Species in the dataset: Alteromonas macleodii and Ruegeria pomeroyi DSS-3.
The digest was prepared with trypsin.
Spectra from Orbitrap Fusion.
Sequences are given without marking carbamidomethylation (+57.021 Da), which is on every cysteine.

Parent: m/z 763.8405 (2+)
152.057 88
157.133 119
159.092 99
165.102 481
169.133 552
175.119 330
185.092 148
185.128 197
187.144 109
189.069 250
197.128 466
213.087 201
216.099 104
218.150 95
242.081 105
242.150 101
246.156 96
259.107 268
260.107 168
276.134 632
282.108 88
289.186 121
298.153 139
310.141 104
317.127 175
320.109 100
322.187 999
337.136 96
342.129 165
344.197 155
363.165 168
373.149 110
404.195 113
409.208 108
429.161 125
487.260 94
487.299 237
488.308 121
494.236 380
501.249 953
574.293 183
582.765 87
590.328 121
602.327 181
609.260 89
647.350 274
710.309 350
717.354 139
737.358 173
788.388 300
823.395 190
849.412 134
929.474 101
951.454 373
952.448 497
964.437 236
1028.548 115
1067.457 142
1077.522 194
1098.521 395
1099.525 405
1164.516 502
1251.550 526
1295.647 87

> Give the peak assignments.
- 322.187: y2
- 276.134: b2
- 1251.550: y11
- 1164.516: y10
- 494.236: y4
- 710.309: y6
- 175.119: y1
- 259.107: b2-NH3
- 823.395: y7
- 363.165: b3
- 342.129: internal PDE
- 1067.457: y9
- 429.161: internal SPDE
- 609.260: y5
- 582.765: y10 2+

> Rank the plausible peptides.
FQSPDEITDGDFR
Confidence in the match: confident, 99%
Close rivals: n/a

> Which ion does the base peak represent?
The annotation at m/z 322.187 is y2, which stands for the last 2 residues (FR), charge 1+.